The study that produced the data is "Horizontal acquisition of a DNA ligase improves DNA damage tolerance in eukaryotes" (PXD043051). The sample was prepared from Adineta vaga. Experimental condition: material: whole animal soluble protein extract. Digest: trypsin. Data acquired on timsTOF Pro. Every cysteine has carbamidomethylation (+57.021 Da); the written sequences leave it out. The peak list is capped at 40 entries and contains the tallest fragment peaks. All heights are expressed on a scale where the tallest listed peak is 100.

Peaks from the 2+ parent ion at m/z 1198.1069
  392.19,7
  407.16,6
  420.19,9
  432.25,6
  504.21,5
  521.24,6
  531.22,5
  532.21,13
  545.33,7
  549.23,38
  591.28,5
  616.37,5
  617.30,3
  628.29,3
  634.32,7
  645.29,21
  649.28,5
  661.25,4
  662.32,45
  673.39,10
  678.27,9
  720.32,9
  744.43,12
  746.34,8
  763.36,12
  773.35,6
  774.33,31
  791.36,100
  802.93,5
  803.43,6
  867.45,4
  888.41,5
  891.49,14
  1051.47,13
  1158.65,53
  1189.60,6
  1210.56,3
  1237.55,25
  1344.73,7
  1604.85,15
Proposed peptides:
1. AANYEIEPYWPGLFAGALEGVK	0.99
Error: +4.0 ppm; Intensity explained: 89%; Bond coverage: 13 of 21; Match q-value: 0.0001; Neutral mass: 2394.199 Da
Assigned peaks:
* 392.19 = a4
* 407.16 = internal NYE
* 420.19 = b4
* 432.25 = y4
* 531.22 = b5-H2O
* 532.21 = b5-NH3
* 545.33 = y5
* 549.23 = b5
* 616.37 = y6
* 634.32 = a6
* 645.29 = b6-NH3
* 662.32 = b6
* 673.39 = y7
* 744.43 = y8
* 763.36 = a7
* 773.35 = b7-H2O
* 774.33 = b7-NH3
* 791.36 = b7
* 802.93 = y15^2+
* 803.43 = y15^2+ 13C
* 867.45 = y16^2+
* 888.41 = b8
* 891.49 = y9
* 1051.47 = b9
* 1158.65 = y12
* 1189.60 = prec-NH3^2+
* 1237.55 = b10
* 1344.73 = y13
* 1604.85 = y15